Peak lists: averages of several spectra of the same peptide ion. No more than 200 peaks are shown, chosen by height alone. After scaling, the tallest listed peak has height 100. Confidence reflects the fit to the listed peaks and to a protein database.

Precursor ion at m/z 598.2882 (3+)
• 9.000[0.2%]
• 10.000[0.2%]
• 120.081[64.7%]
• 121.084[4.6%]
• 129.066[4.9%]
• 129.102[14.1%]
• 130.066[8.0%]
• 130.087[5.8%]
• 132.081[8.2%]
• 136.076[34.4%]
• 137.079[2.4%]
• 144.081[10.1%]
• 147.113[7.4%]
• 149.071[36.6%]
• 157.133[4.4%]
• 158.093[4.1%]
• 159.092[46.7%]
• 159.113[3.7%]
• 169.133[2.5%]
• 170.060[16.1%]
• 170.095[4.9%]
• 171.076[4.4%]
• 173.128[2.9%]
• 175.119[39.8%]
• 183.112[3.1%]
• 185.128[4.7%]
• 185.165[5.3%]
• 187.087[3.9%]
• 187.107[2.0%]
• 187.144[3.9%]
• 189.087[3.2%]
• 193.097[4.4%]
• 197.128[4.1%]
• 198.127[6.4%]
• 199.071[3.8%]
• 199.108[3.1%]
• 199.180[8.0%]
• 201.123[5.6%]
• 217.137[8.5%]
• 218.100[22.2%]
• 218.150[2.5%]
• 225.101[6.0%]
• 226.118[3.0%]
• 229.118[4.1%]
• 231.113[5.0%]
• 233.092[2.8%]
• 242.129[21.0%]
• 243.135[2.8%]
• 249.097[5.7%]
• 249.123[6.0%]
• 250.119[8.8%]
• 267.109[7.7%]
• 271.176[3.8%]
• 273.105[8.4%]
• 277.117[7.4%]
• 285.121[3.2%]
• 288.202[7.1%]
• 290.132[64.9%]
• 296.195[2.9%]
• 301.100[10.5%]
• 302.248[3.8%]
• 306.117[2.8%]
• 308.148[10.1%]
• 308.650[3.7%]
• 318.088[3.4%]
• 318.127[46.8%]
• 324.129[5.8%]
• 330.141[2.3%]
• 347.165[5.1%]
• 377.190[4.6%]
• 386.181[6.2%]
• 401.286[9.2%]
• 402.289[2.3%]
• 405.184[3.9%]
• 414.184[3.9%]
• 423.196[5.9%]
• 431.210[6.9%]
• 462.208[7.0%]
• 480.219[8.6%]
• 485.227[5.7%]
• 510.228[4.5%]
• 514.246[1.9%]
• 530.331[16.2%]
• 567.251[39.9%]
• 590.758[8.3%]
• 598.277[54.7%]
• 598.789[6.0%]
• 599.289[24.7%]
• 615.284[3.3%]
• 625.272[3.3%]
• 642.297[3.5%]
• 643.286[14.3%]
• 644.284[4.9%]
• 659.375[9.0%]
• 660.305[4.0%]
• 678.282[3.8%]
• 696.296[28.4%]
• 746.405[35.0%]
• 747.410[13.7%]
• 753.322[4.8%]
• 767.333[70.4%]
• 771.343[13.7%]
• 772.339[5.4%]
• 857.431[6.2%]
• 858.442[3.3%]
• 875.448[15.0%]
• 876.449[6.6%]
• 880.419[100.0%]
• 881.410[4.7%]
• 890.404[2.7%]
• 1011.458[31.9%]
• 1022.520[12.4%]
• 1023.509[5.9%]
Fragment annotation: 120.081 -> F immonium; 175.119 -> y1; 746.405 -> y6; 136.076 -> Y immonium; 530.331 -> y4; 875.448 -> y7; 643.286 -> b6; 747.410 -> y6 isotope; 771.343 -> b7; 1022.520 -> y8; 401.286 -> y3; 659.375 -> y5; 480.219 -> b5; 267.109 -> b2; 288.202 -> y2; 462.208 -> b5-H2O; 876.449 -> y7 isotope; 857.431 -> y7-H2O; 386.181 -> b7^2; 423.196 -> b4; 1023.509 -> y8 isotope; 324.129 -> b3; 249.097 -> b2-H2O; 772.339 -> b7 isotope; 644.284 -> b6 isotope; 753.322 -> b13^2; 121.084 -> F immonium isotope; 158.093 -> y1-NH3; 405.184 -> b4-H2O; 271.176 -> y2-NH3; 625.272 -> b6-H2O; 858.442 -> y7-H2O isotope; 615.284 -> a6; 306.117 -> b3-H2O; 137.079 -> Y immonium isotope; 402.289 -> y3 isotope
Likeliest peptide: EHGVGYQFESEEIIR (99%)
Modified residues: none; Chemical formula: C79H117N21O27; Monoisotopic mass: 1791.8428 Da; Share of listed intensity explained: 30%; Bonds covered: 13 of 14

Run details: The analysed material came from Escherichia coli. Fragmentation | HCD.